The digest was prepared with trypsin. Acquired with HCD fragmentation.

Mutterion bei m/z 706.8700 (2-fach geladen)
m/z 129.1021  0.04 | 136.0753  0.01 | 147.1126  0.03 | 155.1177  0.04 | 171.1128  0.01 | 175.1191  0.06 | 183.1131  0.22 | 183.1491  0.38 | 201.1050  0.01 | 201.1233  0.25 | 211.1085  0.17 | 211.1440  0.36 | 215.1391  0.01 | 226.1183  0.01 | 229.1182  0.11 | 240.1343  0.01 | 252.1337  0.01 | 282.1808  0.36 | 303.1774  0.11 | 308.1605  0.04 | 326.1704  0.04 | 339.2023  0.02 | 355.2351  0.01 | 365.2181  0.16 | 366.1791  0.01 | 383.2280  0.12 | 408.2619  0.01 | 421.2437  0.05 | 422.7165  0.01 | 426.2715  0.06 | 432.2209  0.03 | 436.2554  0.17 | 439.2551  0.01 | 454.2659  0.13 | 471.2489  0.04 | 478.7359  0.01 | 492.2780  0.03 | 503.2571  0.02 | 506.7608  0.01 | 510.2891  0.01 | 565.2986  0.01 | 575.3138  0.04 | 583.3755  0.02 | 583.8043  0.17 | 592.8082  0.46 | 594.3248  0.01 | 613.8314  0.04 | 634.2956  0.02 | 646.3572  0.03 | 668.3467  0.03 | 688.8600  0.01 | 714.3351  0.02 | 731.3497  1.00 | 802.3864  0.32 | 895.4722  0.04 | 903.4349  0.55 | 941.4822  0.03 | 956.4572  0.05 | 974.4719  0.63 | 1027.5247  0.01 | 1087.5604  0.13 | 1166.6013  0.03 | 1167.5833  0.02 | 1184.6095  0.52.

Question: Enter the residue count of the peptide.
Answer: 13 amino acid residues.

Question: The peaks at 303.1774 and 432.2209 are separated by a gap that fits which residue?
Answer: With a residue mass of 129.0426, glutamate (E) matches the gap of 129.0435.

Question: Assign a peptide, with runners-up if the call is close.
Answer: (+42.01)-SVPLATAPMAEQR
How sure: 90%

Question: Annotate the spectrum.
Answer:
731.3497 y6
974.4719 y9
903.4349 y8
1184.6095 y11
592.8082 y11(2+)
183.1491 int. PL-CO
211.1440 int. PL
282.1808 int. PLA
802.3864 y7
201.1233 a2
583.8043 y11-H2O(2+)
211.1085 b2-H2O
1087.5604 y10
454.2659 int. PLATA
383.2280 int. PLAT
229.1182 b2
303.1774 y2
175.1191 y1
421.2437 b4-H2O
956.4572 y9-H2O
308.1605 b3-H2O
326.1704 b3
1166.6013 y11-H2O
492.2780 b5-H2O
432.2209 y3
503.2571 y4
634.2956 y5
1167.5833 y11-NH3
478.7359 y9-H2O(2+)
439.2551 b4
510.2891 b5
366.1791 y6(2+)

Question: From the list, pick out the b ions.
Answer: b2, b3, b4 and b5.